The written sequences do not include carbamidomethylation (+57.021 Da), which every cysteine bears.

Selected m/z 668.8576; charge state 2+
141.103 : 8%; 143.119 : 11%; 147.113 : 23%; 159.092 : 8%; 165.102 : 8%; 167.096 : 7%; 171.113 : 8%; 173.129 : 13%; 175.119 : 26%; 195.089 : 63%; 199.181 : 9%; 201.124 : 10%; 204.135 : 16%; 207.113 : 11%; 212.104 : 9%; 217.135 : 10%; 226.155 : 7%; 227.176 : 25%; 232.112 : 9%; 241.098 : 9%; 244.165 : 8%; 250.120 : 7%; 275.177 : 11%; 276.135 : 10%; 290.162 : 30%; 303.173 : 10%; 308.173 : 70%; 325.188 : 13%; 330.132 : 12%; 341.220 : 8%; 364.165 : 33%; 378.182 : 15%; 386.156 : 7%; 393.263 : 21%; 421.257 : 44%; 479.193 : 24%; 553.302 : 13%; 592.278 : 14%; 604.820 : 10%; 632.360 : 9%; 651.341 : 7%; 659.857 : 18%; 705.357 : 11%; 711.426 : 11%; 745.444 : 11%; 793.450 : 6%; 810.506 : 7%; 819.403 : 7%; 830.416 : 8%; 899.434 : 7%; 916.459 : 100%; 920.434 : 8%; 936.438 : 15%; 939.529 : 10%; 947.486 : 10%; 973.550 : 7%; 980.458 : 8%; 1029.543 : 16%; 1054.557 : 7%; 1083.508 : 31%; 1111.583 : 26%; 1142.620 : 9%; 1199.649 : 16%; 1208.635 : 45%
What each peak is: 147.11 -> y1 +K, 204.14 -> y2 +G, 364.17 -> y3 +C, 479.19 -> y4 +D, 592.28 -> y5 +L, 705.36 -> y6 +L, 819.40 -> y7 +N, 916.46 -> y8 +P, 1029.54 -> y9 +I, 1142.62 -> y10 +L, 1199.65 -> y11 +G, 195.09 -> b2 +HG, 308.17 -> b3 +L, 421.26 -> b4 +I, 745.44 -> b7 +PNL, 973.55 -> b9 +LD, 899.43 -> y8-NH3, 290.16 -> b3-H2O, 167.10 -> a2, 393.26 -> a4, 659.86 -> precursor-H2O++, 143.12 -> int GL-CO, 171.11 -> int GL, 199.18 -> int LI-CO, 212.10 -> int PN, 227.18 -> int LI, 325.19 -> int IPN, 341.22 -> int NLL, 553.30 -> int PNLLD
Rank 1: HGLIPNLLDCGK
Certainty: confident, 99%
Modifications: only the fixed ones
Precursor error: +2.8 ppm
Intensity explained: 61%
Bonds covered: 11 of 11
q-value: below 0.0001
Measured neutral mass: 1335.701 Da

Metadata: The sample was prepared from Bombyx mori. Conditions of this sample: material: whole animal; time: pupa, day 3 post-pupation; stage: pupa. Cleavage enzyme: trypsin. The measurements used Orbitrap Exploris 480 as the mass spectrometer and HCD for fragmentation.